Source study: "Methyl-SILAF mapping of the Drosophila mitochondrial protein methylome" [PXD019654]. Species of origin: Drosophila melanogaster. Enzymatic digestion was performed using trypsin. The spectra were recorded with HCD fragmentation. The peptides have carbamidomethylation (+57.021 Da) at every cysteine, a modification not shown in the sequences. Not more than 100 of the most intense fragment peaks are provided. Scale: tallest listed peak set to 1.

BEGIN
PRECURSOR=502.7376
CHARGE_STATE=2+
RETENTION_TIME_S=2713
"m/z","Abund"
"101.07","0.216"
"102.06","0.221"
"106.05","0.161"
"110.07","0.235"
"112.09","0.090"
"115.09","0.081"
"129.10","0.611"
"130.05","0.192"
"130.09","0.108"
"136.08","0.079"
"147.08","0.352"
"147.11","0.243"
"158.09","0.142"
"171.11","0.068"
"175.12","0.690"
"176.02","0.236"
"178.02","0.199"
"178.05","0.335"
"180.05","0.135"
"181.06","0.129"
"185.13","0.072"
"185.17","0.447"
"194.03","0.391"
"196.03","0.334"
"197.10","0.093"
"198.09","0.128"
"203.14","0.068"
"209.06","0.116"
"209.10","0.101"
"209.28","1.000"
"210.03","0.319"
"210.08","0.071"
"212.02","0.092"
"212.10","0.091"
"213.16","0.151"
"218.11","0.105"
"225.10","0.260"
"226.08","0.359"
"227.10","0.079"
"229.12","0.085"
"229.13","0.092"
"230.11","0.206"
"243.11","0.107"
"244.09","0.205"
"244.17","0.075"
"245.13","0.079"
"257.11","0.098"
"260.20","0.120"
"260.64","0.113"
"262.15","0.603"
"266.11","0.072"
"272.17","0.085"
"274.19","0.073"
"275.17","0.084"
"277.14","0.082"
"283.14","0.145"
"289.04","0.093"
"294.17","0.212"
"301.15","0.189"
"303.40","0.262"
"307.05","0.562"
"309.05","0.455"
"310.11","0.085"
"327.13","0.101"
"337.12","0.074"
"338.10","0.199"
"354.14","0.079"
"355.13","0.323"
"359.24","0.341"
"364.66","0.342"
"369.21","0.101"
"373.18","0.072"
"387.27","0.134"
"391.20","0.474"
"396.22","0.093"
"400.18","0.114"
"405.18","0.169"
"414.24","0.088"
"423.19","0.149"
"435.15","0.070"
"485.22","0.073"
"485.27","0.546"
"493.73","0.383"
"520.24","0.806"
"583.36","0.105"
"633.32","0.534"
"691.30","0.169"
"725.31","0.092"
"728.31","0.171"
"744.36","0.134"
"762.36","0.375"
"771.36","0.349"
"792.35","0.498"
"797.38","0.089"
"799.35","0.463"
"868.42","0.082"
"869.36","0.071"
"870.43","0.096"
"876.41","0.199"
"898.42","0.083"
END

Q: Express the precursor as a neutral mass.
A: A neutral mass of 1003.461 Da follows from (m/z − 1.00728) × 2.

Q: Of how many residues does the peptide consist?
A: A total of 8 residues.

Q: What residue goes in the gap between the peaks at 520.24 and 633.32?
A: The residue matching the gap of 113.08 is leucine or isoleucine (L/I), residue mass 113.08.

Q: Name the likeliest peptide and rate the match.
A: QNELEESR [99%]

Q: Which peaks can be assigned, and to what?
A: a1 at 101.07, imm(E) at 102.06, imm(R-17) at 112.09, y1-17 at 158.09, y1 at 175.12, b2-18 at 225.10, b2-17 at 226.08, b2 at 243.11, y2-17 at 245.13, y2 at 262.15, b3-18 at 354.14, b3-17 at 355.13, y3-18 at 373.18, y3 at 391.20, precursor-18^2+ at 493.73, y4 at 520.24, y5 at 633.32, b6-18 at 725.31, y6-18 at 744.36, y6 at 762.36, y7 at 876.41

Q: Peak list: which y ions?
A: y1, y2, y3, y4, y5, y6 and y7.

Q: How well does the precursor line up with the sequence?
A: The error is +3.6 ppm relative to the theoretical m/z of 502.7358.

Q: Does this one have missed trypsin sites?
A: There are none.